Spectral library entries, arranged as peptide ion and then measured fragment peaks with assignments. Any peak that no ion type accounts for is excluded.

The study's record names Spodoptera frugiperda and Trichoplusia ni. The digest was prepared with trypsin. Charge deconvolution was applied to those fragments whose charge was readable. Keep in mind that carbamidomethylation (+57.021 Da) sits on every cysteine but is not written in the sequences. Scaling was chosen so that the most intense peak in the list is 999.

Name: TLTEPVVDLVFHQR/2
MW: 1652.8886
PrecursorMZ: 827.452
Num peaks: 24
175.119 14 y1
187.144 202 a2
197.129 52 b2-H2O
203.103 22 internal-TE-CO
213.087 12 internal-TE-H2O
215.139 135 b2
231.098 46 internal-TE
298.176 90 b3-H2O
316.189 46 b3
411.224 41 internal-PVVD
427.223 38 b4-H2O
440.235 42 y3
587.307 87 y4
660.860 16 y11-H2O++
661.367 21 y11-H2O++ isotope
686.372 62 y5
799.455 126 y6
914.484 191 y7
1013.550 212 y8
1112.633 60 y9
1192.666 13 y10-NH3
1209.677 999 y10
1338.720 87 y11
1439.780 79 y12
Confidence in the match: 99%

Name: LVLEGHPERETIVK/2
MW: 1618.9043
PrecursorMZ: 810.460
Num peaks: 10
147.113 137 y1
185.165 107 a2
213.161 87 b2
554.806 108 y9++
631.330 190 b11++
737.411 220 b13++
971.552 999 y8
1108.603 146 y9
1165.640 135 y10
1294.665 134 y11
Confidence in the match: 99%

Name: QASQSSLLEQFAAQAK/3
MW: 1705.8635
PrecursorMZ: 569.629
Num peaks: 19
120.081 220 imm. F
147.112 134 y1
200.103 161 b2
200.138 406 y2-H2O
215.140 120 internal-LE-CO
218.151 184 y2
243.134 218 internal-LE
329.186 139 y3-NH3
346.210 179 y3
415.191 139 b4
417.246 637 y4
488.287 999 y5
571.251 212 b6-H2O
635.354 768 y6
684.337 320 b7-H2O
702.346 228 b7
746.389 138 y7-NH3
763.411 478 y7
892.456 506 y8
Confidence in the match: 99%

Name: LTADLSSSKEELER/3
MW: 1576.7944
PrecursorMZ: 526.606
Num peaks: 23
145.097 27 internal-TA-CO
173.091 24 internal-TA
175.119 91 y1
187.144 191 a2
197.128 36 b2-H2O
201.123 31 internal-LS
215.139 151 b2
288.119 81 internal-TAD
402.219 32 y6++
417.245 26 y3
489.248 39 y8++
546.289 26 y4
673.338 37 y12-H2O++
675.332 91 y5
723.863 34 y13-H2O++
803.429 369 y6
890.462 107 y7
977.492 194 y8
1064.525 539 y9
1177.607 288 y10
1292.638 289 y11
1363.670 999 y12
1464.723 636 y13
Confidence in the match: 99%

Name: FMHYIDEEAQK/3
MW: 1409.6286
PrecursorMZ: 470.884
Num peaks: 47
120.081 851 imm. F
129.102 251 y1-H2O
130.086 125 y1-NH3
136.076 313 imm. Y
147.113 219 y1
200.103 115 internal-AQ
217.082 76 internal-DE-CO
229.120 27 internal-ID
241.113 47 internal-MH-CO
245.077 124 internal-DE
251.122 83 a2
257.161 147 y2-H2O
258.145 313 y2-NH3
269.107 400 internal-MH
273.136 110 internal-HY-CO
275.172 131 y2
301.129 173 internal-HY
311.135 56 internal-EAQ-H2O
329.145 48 internal-EAQ
346.209 415 y3
374.120 100 internal-DEE
414.215 35 internal-HYI
416.175 999 b3
432.170 229 internal-MHY
445.159 76 internal-DEEA
457.242 173 y4-H2O
475.251 371 y4
529.241 180 internal-HYID
545.251 27 internal-MHYI
551.244 196 a4
579.238 473 b4
586.282 198 y5-H2O
604.294 318 y5
664.328 724 a5
692.324 129 b5
701.305 65 y6-H2O
702.301 76 y6-NH3
719.321 564 y6
807.352 358 b6
832.406 142 y7
936.391 152 b7
977.458 38 y8-H2O
978.448 33 y8-NH3
995.466 299 y8
1065.430 34 b8
1132.526 93 y9
1263.568 53 y10
Confidence in the match: 99%

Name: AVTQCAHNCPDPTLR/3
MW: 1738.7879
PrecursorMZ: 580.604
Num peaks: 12
143.118 462 a2
171.113 265 b2
175.118 64 y1
486.304 999 y4
698.382 408 y6
725.819 158 y12-H2O++
734.833 52 y12++
785.343 513 y13++
858.413 81 y7
972.454 219 y8
1109.502 87 y9
1340.600 166 y11
Confidence in the match: 99%